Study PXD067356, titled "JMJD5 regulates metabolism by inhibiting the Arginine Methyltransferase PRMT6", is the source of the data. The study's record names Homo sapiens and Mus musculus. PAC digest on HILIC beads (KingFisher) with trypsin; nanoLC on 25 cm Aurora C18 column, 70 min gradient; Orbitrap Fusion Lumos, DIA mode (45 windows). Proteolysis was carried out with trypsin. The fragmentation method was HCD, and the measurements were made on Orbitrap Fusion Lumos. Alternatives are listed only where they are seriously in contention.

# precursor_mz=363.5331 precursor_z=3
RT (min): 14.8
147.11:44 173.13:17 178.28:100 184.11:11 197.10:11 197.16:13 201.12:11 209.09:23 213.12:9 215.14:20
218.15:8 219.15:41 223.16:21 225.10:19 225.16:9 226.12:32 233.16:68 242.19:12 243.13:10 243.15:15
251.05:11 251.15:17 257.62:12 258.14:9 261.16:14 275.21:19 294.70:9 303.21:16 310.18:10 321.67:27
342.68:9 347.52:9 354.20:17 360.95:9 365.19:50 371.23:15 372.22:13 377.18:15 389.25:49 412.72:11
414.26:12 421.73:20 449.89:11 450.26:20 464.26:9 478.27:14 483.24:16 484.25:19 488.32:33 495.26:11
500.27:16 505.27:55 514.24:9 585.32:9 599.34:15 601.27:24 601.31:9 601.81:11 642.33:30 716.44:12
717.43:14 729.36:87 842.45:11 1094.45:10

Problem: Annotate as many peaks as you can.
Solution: 147.11 [y1], 303.21 [y2], 505.27 [y4], 642.33 [y5], 321.67 [y5²⁺], 729.36 [y6], 365.19 [y6²⁺], 842.45 [y7], 421.73 [y7²⁺], 495.26 [y8²⁺], 412.72 [y7-H2O²⁺], 219.15 [a2]

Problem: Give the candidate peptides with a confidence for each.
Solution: VFLSHSDRK [99%]
Apparently also in the isolation window: KLEEVVNKK [z=3] - 242.19 [b2], 275.21 [y2], 371.23 [b3], 389.25 [y3], 488.32 [y4], 500.27 [b4], 599.34 [b5]